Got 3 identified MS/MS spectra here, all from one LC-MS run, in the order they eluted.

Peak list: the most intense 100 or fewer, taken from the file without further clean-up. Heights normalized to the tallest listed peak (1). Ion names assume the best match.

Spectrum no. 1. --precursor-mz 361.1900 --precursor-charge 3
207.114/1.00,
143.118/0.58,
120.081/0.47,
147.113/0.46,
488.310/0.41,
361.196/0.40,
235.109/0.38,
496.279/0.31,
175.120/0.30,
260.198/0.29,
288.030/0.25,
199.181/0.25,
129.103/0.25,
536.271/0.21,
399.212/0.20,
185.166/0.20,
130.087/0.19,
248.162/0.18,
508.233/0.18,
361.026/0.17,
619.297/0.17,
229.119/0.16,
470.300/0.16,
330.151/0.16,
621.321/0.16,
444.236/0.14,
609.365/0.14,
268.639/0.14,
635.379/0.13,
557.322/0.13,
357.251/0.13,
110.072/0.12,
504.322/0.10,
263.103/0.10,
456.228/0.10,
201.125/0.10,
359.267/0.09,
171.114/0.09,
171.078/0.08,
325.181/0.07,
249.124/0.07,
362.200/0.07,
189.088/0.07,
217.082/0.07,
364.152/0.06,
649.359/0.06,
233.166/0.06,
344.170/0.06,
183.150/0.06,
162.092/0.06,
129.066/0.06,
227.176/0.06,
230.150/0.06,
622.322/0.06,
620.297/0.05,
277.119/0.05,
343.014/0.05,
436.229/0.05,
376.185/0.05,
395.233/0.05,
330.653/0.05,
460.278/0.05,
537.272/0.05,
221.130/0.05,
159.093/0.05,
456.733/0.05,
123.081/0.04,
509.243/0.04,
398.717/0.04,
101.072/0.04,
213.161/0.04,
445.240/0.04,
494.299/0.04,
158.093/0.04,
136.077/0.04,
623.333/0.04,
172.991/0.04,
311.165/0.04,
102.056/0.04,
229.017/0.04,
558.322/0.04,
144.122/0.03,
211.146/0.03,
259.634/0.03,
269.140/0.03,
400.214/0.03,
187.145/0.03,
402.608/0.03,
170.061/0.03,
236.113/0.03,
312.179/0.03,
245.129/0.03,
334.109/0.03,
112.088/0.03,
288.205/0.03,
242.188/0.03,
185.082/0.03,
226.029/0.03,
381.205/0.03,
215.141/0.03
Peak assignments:
| m/z | ion |
|---|---|
| 175.12 | y1+ |
| 312.18 | y2+ |
| 399.21 | y3+ |
| 536.27 | y4+ |
| 268.64 | y4++ |
| 649.36 | y5+ |
| 325.18 | y5++ |
| 398.72 | y6++ |
| 456.23 | y7++ |
| 171.11 | b2+ |
| 158.09 | y1-NH3+ |
| 381.21 | y3-H2O+ |
| 259.63 | y4-H2O++ |
| 143.12 | a2+ |
| 376.19 | internal LDF |
| 110.07 | immonium H |
| 112.09 | immonium R-NH3 |
| 120.08 | immonium F |
| 144.12 | a2+ iso1 |
| 269.14 | y4++ iso1 |
| 400.21 | y3+ iso1 |
| 456.73 | y7++ iso1 |
| 537.27 | y4+ iso1 |
Possible sequences: {"GLDFLHSHR": "firm"}

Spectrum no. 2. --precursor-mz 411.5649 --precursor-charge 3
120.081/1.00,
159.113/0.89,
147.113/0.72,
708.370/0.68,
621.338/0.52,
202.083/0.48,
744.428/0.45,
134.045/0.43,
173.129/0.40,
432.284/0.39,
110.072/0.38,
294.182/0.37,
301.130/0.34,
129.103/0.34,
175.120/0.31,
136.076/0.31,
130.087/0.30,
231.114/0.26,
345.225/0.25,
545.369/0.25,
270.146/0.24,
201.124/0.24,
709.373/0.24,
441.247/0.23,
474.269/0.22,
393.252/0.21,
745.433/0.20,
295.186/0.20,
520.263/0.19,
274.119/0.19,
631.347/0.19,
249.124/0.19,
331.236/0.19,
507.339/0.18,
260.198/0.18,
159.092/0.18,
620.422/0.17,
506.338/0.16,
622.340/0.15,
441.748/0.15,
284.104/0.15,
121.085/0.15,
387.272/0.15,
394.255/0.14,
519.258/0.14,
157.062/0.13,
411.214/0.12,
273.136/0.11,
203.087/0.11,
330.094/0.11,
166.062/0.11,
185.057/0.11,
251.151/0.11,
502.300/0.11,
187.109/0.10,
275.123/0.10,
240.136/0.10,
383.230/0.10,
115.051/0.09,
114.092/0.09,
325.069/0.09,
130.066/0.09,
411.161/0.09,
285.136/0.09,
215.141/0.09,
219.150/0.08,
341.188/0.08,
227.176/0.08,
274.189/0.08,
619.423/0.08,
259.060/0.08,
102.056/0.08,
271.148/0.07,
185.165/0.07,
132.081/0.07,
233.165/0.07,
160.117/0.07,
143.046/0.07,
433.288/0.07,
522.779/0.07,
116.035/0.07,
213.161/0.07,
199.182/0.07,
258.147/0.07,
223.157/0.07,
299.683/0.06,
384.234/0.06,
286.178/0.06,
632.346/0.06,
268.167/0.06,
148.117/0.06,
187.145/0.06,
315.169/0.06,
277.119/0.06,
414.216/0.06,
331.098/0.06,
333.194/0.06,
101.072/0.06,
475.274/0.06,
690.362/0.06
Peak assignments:
| m/z | ion |
|---|---|
| 147.11 | y1+ |
| 129.10 | y1-H2O+ |
| 130.09 | y1-NH3+ |
| 258.15 | y2-H2O+ |
| 233.17 | a2+ |
| 102.06 | immonium E |
| 110.07 | immonium H |
| 120.08 | immonium F |
| 121.09 | immonium F iso1 |
| 148.12 | y1+ iso1 |
Possible sequences: {"LFHSLM[Oxidation]VLEK": "firm"}
Further peaks fit a co-eluting peptide: SNILVFK, charge 2, m/z 410.75; its peaks: b2+ 202.08, y2+ 294.18, b3+ 315.17, y3+ 393.25, y4+ 506.34, y5+ 619.42

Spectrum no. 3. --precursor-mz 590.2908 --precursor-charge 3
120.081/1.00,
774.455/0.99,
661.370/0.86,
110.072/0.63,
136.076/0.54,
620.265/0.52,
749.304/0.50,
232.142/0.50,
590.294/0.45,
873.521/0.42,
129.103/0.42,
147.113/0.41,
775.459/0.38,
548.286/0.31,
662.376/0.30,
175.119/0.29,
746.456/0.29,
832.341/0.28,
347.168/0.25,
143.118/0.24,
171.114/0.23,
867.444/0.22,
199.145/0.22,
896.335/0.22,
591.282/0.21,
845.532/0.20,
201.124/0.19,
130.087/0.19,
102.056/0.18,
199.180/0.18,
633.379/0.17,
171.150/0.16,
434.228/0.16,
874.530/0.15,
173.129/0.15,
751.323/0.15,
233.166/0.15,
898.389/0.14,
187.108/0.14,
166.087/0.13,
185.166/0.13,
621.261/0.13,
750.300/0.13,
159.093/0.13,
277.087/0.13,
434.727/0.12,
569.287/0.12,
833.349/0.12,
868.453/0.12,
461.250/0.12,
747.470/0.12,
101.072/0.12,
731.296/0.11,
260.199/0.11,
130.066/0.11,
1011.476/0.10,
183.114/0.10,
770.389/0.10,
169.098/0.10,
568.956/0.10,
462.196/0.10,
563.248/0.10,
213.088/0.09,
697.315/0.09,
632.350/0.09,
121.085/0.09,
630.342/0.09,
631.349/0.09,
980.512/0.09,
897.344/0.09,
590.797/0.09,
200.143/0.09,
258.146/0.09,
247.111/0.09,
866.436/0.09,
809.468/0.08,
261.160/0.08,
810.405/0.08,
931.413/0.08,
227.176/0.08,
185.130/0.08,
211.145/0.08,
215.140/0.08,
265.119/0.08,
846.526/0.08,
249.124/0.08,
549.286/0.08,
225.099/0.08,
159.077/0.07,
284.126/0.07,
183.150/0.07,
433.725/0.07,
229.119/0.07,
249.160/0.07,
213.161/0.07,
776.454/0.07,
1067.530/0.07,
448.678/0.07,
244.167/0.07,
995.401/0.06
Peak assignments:
| m/z | ion |
|---|---|
| 175.12 | y1+ |
| 232.14 | y2+ |
| 347.17 | y3+ |
| 462.20 | y4+ |
| 563.25 | y5+ |
| 620.27 | y6+ |
| 749.30 | y7+ |
| 896.34 | y8+ |
| 448.68 | y8++ |
| 548.29 | b4+ |
| 661.37 | b5+ |
| 774.46 | b6+ |
| 873.52 | b7+ |
| 731.30 | y7-H2O+ |
| 832.34 | y8-CH4SO+ |
| 931.41 | y9-CH4SO+ |
| 746.46 | a6+ |
| 845.53 | a7+ |
| 568.96 | precursor-CH4SO+++ |
| 590.29 | precursor+++ |
| 102.06 | immonium E |
| 136.08 | immonium Y |
| 549.29 | b4+ iso1 |
| 569.29 | precursor-CH4SO+++ iso1 |
| 662.38 | b5+ iso1 |
| 775.46 | b6+ iso1 |
| 833.35 | y8-CH4SO+ iso1 |
| 874.53 | b7+ iso1 |
| 897.34 | y8+ iso1 |
Possible sequences: {"RDYLLLVM[Oxidation]EGTDDGR": "firm"}

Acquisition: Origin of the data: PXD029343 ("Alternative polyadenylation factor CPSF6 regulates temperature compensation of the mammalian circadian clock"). Sample organism: Homo sapiens. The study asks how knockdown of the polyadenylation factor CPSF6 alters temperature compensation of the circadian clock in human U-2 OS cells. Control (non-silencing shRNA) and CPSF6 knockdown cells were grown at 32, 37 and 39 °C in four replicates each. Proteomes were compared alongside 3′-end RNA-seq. The sample: strain: U-2 OS; material: cells. Protease for the digest: trypsin. Spectra from Q Exactive HF, fragmentation method HCD.